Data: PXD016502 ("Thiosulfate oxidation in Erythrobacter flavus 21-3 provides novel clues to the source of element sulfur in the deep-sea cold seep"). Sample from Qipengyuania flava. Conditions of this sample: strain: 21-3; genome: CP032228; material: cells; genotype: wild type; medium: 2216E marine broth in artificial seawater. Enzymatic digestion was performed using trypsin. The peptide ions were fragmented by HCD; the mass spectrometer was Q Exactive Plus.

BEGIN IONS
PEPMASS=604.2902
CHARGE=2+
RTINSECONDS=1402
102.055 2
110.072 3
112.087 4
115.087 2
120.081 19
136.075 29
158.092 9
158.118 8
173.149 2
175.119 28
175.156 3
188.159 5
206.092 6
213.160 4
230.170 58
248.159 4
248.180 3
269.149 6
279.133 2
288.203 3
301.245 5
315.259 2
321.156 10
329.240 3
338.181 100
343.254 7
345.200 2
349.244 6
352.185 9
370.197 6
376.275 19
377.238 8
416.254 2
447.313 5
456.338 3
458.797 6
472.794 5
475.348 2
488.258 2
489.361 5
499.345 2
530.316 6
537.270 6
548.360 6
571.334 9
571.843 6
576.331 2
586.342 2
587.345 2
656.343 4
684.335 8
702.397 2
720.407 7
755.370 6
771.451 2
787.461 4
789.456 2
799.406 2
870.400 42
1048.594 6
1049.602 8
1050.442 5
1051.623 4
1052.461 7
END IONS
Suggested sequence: (tmt)-FC(cam)FADYR (prob. 99%)
PTMs: a TMT 6/10/11-plex tag on the N-terminus and carbamidomethylation on C2
Theoretical neutral mass: 1206.5695 Da
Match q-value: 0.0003
Precursor neutral mass: 1206.566 Da
Stretches of unproven order: none
Fragment annotation: {"y1": 175.119, "y2": 338.181, "b1": 377.238, "b2": 537.270, "b3": 684.335, "b4": 755.370, "b5": 870.400, "y1-NH3": 158.092, "y2-NH3": 321.156, "a1": 349.244, "a3": 656.343, "immonium R-NH3": 112.087, "immonium F": 120.081, "immonium Y": 136.075, "whole tag": 230.170}